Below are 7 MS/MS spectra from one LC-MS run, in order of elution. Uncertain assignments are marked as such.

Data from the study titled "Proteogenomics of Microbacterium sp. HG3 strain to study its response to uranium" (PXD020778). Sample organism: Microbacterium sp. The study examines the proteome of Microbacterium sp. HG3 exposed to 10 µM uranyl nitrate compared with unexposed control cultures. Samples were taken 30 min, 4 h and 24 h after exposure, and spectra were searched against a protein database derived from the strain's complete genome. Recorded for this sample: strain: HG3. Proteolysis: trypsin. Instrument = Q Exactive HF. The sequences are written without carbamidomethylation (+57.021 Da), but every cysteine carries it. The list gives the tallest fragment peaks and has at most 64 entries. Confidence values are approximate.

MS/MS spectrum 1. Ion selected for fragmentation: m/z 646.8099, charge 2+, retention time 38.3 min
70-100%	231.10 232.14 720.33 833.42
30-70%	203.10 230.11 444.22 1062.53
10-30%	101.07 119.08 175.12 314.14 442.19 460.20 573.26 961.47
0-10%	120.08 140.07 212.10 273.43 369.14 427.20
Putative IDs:
1) TETQIFEPDGR, confident, 99%
Precursor error: +0.6 ppm
Cleavages seen: 8 of 10
Residues whose order the peaks leave open: T1-E2, P8-D9
Assigned peaks: 101.07: Q immonium, 120.08: F immonium, 175.12: y1+, 203.10: a2+, 212.10: int. TQ-H2O, 230.11: int. TQ, 231.10: b2+, 232.14: y2+, 314.14: b3-H2O+, 427.20: y4-NH3+, 442.19: b4-H2O+, 444.22: y4+, 460.20: b4+, 573.26: y5+, 720.33: y6+, 833.42: y7+, 961.47: y8+, 1062.53: y9+

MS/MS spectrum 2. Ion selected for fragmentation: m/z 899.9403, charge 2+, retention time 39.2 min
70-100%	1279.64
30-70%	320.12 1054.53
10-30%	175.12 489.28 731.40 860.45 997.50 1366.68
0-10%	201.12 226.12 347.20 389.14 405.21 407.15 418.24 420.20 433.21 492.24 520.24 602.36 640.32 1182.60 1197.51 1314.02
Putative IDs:
1) FGDLSPQGHEEIAAATR, confident, 99%
Precursor error: +0.8 ppm
Cleavages seen: 12 of 16
Residues whose order the peaks leave open: F1-D3, P6-Q7, A15-T16
Assigned peaks: 175.12: y1+, 201.12: int. LS, 226.12: int. PQ, 320.12: b3+, 347.20: y3+, 405.21: a4+, 418.24: y4+, 420.20: int. PQGH, 433.21: b4+, 489.28: y5+, 492.24: a5+, 520.24: b5+, 602.36: y6+, 640.32: y12++, 731.40: y7+, 860.45: y8+, 997.50: y9+, 1054.53: y10+, 1197.51: b11+, 1279.64: y12+, 1366.68: y13+

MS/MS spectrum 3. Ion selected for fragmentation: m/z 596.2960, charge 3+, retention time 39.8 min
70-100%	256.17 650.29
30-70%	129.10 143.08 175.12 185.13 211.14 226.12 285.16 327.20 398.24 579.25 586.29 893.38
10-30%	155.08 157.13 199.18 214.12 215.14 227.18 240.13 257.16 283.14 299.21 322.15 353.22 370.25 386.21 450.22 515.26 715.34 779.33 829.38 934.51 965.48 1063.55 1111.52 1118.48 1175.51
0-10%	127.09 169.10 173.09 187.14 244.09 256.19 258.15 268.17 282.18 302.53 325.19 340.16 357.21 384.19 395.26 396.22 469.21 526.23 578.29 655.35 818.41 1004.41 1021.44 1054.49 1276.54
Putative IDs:
1) AAIAALTGPQNEAEQM(ox)R, confident, 99%
Precursor error: -1.0 ppm
Cleavages seen: 15 of 16
Residues whose order the peaks leave open: none
Assigned peaks: 127.09: int. GP-CO, 143.08: b2+, 155.08: int. GP, 157.13: int. AI-CO, 175.12: y1+, 185.13: int. AI, 187.14: int. LT-CO, 215.14: int. LT, 226.12: int. PQ, 244.09: int. NE, 256.17: b3+, 258.15: y2-CH4SO+, 283.14: int. GPQ, 299.21: a4+, 322.15: y2+, 327.20: b4+, 340.16: int. PQN, 357.21: int. AALT, 370.25: a5+, 384.19: int. TGPQ, 386.21: y3-CH4SO+, 398.24: b5+, 450.22: y3+, 515.26: y4-CH4SO+, 579.25: y4+, 586.29: y5-CH4SO+, 650.29: y5+, 715.34: y6-CH4SO+, 779.33: y6+, 829.38: y7-CH4SO+, 893.38: y7+, 1004.41: y8-NH3+, 1021.44: y8+, 1054.49: y9-CH4SO+, 1111.52: y10-CH4SO+, 1118.48: y9+, 1175.51: y10+, 1276.54: y11+

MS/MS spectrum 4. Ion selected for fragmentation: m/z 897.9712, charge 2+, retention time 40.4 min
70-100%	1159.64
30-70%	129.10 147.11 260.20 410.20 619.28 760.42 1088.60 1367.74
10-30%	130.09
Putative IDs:
1) QAIDHAASQLGAGESVIK, fairly confident, 90%
Precursor error: +0.4 ppm
Cleavages seen: 6 of 17
Residues whose order the peaks leave open: Q1-D4, H5-A6, S8-L10, G11-V16
Assigned peaks: 129.10: y1-H2O+, 130.09: y1-NH3+, 147.11: y1+, 260.20: y2+, 410.20: b4-H2O+, 619.28: b6-NH3+, 760.42: y8+, 1088.60: y11+, 1159.64: y12+, 1367.74: y14+

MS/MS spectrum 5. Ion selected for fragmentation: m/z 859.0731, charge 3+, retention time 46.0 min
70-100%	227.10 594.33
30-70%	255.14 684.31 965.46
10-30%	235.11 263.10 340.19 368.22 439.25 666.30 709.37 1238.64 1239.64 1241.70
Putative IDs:
1) GNGGGTASVPAPETSAQQDAANPELVH, tentative, 60%
2) something else, tentative, 40%
Assigned peaks: 227.10: int. PE, 255.14: y2+, 340.19: int. PEL, 368.22: y3+, 594.33: y5+, 684.31: b9-NH3+, 965.46: y9+

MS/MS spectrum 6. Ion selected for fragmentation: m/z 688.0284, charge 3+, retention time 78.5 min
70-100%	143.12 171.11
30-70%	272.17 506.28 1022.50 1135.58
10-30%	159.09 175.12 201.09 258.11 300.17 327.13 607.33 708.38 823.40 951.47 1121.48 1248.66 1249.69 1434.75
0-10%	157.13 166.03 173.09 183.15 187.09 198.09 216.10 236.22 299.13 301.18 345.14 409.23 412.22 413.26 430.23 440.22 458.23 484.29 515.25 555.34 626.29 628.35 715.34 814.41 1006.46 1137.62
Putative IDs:
1) VAEGSAIWLLAQDTTPHPR, confident, 99%
Precursor error: -0.5 ppm
Cleavages seen: 14 of 18
Residues whose order the peaks leave open: V1-A2, E3-A6
Assigned peaks: 143.12: a2+, 159.09: W immonium, 171.11: b2+, 173.09: int. AE-CO, 175.12: y1+, 198.09: int. GSA-H2O, 201.09: int. AE, 216.10: int. GSA, 258.11: int. AEG, 272.17: y2+, 300.17: int. IW, 327.13: int. QDT-H2O, 345.14: int. QDT, 409.23: y3+, 484.29: int. AIWL, 506.28: y4+, 515.25: b6+, 607.33: y5+, 708.38: y6+, 814.41: b8+, 823.40: y7+, 951.47: y8+, 1022.50: y9+, 1135.58: y10+, 1248.66: y11+, 1434.75: y12+

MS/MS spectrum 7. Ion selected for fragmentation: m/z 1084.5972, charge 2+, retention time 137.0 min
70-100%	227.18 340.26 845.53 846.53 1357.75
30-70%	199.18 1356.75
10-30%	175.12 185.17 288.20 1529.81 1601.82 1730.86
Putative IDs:
1) ILLVEDEPDLADPLAYLLR, fairly confident, 90%
Precursor error: +1.0 ppm
Cleavages seen: 6 of 18
From protein: Response regulator transcription factor (NMQ05_13705, A0ACD4B3B3)
Residues whose order the peaks leave open: V4-E7, P8-D12, P13-L17
Assigned peaks: 175.12: y1+, 199.18: a2+, 227.18: b2+, 288.20: y2+, 340.26: b3+, 845.53: y7+, 846.53: y7+ M+1, 1356.75: y12+